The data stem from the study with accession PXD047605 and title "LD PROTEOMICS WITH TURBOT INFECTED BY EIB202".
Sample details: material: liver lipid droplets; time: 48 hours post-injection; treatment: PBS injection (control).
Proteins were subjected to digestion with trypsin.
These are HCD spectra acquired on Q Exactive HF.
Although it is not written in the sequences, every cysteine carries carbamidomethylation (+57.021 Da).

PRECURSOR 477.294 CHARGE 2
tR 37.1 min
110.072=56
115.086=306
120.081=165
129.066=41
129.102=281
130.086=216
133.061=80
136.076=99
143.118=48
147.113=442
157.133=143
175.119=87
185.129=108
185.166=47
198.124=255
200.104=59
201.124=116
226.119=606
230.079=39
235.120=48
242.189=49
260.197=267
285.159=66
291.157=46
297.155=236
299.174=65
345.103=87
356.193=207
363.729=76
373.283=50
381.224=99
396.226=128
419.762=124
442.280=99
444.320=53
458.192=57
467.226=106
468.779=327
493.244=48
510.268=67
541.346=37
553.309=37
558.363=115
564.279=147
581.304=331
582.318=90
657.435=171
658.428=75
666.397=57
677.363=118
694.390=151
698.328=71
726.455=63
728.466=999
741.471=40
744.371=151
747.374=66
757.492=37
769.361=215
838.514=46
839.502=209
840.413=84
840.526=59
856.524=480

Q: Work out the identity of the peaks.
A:
mz,ion
147.113,y1
260.197,y2
373.283,y3
444.320,y4
558.363,y5
657.435,y6
728.466,y7
856.524,y8
226.119,b2
297.155,b3
396.226,b4
510.268,b5
581.304,b6
694.390,b7
129.102,y1-H2O
130.086,y1-NH3
839.502,y8-NH3
493.244,b5-NH3
564.279,b6-NH3
677.363,b7-NH3
198.124,a2
553.309,a6
666.397,a7
468.779,precursor-NH3^2
157.133,internal AI-CO
185.129,internal AI
200.104,internal QA
299.174,internal QAV
356.193,internal AVNA

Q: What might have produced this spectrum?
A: PQAVNAIIK (firm, 99%)

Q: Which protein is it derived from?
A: EF-hand domain-containing protein (gca, A0A8D2ZEB7), residues 181 to 189; number of other genes with the same peptide: 2.

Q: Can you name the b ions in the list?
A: b2, b3, b4, b5, b6 and b7.